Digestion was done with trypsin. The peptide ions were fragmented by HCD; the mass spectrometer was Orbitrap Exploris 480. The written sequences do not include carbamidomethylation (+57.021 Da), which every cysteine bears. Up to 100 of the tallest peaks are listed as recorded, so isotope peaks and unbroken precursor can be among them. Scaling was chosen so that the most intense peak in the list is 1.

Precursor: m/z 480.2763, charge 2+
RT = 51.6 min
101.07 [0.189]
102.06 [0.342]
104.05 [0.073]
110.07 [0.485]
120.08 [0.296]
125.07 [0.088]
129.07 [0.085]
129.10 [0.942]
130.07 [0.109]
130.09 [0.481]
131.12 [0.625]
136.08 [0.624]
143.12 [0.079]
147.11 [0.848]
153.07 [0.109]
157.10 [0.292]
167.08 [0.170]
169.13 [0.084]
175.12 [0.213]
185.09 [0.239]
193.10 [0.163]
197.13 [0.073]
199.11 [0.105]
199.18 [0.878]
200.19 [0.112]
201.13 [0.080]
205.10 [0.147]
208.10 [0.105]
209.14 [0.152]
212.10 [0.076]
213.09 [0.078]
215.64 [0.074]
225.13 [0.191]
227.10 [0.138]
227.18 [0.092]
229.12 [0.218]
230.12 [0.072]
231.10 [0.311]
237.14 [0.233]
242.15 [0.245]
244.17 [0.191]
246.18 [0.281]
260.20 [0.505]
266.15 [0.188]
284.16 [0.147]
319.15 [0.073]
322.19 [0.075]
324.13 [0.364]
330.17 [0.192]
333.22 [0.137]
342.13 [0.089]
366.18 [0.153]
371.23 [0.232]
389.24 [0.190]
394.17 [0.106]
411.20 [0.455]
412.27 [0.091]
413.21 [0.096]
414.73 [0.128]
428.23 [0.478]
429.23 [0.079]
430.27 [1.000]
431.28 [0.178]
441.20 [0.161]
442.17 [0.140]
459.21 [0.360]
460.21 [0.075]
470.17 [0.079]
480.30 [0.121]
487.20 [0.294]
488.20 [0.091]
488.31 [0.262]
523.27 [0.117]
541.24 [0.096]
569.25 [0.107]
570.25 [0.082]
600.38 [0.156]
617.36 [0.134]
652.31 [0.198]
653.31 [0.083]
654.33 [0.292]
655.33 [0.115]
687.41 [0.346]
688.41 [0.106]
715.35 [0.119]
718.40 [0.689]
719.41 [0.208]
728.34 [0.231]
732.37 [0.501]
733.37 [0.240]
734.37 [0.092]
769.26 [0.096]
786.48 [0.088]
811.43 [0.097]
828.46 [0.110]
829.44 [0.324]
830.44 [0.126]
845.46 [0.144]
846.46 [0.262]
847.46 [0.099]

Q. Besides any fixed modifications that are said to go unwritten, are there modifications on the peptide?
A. No.

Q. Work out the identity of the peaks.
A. 101.07: imm. Q; 102.06: imm. E; 129.10: y1-H2O; 130.09: y1-NH3; 147.11: y1; 225.13: b2-NH3; 242.15: b2; 260.20: y2; 330.17: internal-TEV; 371.23: y3-H2O; 389.24: y3; 414.73: y7-H2O^2; 459.21: internal-TEVE; 460.21: internal-TEVE isotope; 488.31: y4; 617.36: y5; 718.40: y6; 719.41: y6 isotope; 828.46: y7-H2O; 829.44: y7-NH3; 830.44: y7-NH3 isotope; 846.46: y7; 847.46: y7 isotope

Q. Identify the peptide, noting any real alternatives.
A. IQTEVELK
How sure: confident, 99%
Close rivals: none
Probably co-isolated: KGQNPEVSGIPSVK/3 at m/z 480.60, with 246.18: y2; 333.22: y3; 428.23: b4; 430.27: y4; 600.38: y6; 654.33: b6; 687.41: y7; 786.48: y8